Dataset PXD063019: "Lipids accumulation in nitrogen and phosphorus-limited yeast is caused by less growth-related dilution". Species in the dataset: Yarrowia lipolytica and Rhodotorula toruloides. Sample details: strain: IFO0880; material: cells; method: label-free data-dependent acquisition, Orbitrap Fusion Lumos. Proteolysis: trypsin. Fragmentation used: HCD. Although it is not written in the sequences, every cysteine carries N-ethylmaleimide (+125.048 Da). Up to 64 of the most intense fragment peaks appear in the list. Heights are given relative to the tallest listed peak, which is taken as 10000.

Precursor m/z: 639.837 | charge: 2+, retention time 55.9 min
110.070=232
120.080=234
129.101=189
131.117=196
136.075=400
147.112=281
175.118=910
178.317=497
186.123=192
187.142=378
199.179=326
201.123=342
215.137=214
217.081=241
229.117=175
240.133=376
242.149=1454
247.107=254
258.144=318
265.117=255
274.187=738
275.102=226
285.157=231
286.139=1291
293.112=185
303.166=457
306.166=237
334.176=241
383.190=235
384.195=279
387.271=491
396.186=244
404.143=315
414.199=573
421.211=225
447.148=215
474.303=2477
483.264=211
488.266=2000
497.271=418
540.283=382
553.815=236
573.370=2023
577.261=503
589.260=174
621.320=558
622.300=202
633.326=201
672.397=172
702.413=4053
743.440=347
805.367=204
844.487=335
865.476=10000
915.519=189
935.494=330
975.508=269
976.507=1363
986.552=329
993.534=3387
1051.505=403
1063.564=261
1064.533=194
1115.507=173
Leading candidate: GDIQYEVSIVR
P(correct): 0.99
Also possible: none in contention
Mods: none; Bonds covered: 9 of 10; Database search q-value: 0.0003; Stretches of unproven order: G1-D2
Peak annotations:
m/z 865.476: y7
m/z 702.413: y6
m/z 993.534: y8
m/z 474.303: y4
m/z 573.370: y5
m/z 488.266: y8-H2O++
m/z 242.149: internal IQ
m/z 976.507: y8-NH3
m/z 286.139: b3
m/z 175.118: y1
m/z 274.187: y2
m/z 414.199: b4
m/z 577.261: b5
m/z 387.271: y3
m/z 497.271: y8++
m/z 136.075: Y immonium
m/z 201.123: internal SI
m/z 258.144: a3
m/z 265.117: internal YE-CO
m/z 396.186: b4-H2O
m/z 553.815: y9++
m/z 275.102: internal YE-H2O
m/z 805.367: b7
m/z 293.112: internal YE
m/z 229.117: internal DI